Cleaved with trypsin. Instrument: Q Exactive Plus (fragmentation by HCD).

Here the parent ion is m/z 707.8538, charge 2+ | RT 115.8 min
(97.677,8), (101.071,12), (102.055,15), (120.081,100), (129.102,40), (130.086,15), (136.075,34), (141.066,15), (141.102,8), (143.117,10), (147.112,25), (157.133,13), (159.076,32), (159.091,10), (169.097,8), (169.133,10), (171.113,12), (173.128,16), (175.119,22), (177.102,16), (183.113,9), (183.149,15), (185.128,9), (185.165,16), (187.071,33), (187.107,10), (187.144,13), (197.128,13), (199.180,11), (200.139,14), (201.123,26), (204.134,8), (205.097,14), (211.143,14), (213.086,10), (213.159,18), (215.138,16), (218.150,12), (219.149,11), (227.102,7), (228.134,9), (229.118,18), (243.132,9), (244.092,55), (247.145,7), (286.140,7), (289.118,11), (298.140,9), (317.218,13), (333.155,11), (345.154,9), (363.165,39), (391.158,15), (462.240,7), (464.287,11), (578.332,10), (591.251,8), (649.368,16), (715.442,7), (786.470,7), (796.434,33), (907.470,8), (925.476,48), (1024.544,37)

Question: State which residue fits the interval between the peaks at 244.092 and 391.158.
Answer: It works out to 147.066, which fits phenylalanine (F) (residue mass 147.068).

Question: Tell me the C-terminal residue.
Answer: Lysine, K.

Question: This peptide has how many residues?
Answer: It contains 13 residues.

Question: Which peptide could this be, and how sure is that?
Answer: DAGFVEFANFVAK
Confidence in the match: confident

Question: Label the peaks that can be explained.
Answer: 147.11 y1; 218.15 y2; 317.22 y3; 464.29 y4; 578.33 y5; 649.37 y6; 796.43 y7; 925.48 y8; 1024.54 y9; 187.07 b2; 244.09 b3; 391.16 b4; 129.10 y1-H2O; 130.09 y1-NH3; 200.14 y2-H2O; 201.12 y2-NH3; 907.47 y8-H2O; 159.08 a2; 363.17 a4; 143.12 internal-VA-CO; 171.11 internal-VA; 177.10 internal-GF-CO; 205.10 internal-GF; 219.15 internal-FV-CO; 229.12 internal-VE; 247.15 internal-FV; 333.16 internal-FAN; 102.06 immonium E; 120.08 immonium F

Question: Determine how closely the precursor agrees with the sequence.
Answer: By calculation the m/z is 707.8537, which means an error of +0.1 ppm.